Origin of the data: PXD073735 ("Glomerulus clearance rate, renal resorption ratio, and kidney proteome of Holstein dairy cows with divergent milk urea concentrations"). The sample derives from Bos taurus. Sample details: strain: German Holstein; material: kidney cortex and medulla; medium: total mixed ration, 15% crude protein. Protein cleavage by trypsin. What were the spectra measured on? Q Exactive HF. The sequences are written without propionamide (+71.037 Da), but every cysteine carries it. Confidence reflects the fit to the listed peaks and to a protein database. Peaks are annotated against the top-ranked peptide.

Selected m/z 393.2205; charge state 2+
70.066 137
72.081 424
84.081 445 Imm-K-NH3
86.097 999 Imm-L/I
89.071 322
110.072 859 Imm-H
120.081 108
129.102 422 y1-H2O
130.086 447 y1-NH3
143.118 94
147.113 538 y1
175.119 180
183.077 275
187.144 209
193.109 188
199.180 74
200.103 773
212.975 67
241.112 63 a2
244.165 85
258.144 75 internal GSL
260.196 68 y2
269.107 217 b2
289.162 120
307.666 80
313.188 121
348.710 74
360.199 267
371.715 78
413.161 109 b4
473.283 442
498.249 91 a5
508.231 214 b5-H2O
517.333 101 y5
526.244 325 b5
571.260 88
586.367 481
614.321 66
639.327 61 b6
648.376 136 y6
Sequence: HMGSLIK
Confidence: 0.98
Theoretical neutral mass: 784.4265 Da
Precursor mass error: -0.1 ppm
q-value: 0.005
From protein: Aldehyde dehydrogenase 1A1 (ALDH1A1, P48644)
Taxon: Bos taurus
Precursor neutral mass: 784.426 Da